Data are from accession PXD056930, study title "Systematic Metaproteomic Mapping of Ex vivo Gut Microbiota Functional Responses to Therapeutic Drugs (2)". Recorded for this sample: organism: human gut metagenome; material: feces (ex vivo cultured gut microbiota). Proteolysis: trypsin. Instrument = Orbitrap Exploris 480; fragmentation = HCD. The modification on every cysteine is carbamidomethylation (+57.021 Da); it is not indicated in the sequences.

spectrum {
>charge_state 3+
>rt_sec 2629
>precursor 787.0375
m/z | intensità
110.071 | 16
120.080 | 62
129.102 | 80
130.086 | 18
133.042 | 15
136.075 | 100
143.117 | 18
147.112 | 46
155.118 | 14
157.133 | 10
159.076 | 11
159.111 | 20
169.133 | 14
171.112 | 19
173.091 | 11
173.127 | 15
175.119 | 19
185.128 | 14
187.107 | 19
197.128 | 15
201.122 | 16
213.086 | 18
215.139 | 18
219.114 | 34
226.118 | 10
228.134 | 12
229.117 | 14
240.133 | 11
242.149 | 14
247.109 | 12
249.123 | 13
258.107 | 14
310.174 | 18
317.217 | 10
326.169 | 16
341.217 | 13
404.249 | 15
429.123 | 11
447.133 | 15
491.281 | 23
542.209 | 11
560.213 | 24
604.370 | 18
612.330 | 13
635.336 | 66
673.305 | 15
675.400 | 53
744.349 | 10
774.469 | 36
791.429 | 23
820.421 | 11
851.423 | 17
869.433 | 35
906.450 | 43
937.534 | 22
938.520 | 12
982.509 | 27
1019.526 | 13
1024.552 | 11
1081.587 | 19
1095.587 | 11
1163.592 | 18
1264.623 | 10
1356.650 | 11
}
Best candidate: N(deam)SEDLIAATSDCGSYVALSSAVK
How sure: high
Other possibilities: n/a
Modifications: deamidation on N1
Formula: C98H159N25O40S
Monoisotopic mass: 2358.0897 Da
Precursor neutral mass: 2358.091 Da
Order not shown by the fragments: N1-D4, A8-S10, D11-C12, A21-V22
Identified fragments:
129.102: y1-H2O
130.086: y1-NH3
133.042: Imm-C(cam)
136.075: Imm-Y
147.112: y1
159.111: y3++
317.217: y3
404.249: y4
429.123: b4-H2O
447.133: b4
491.281: y5
542.209: b5-H2O
560.213: b5
604.370: y6
673.305: b6
675.400: y7
744.349: b7
774.469: y8
937.534: y9
1024.552: y10
1081.587: y11
1356.650: y13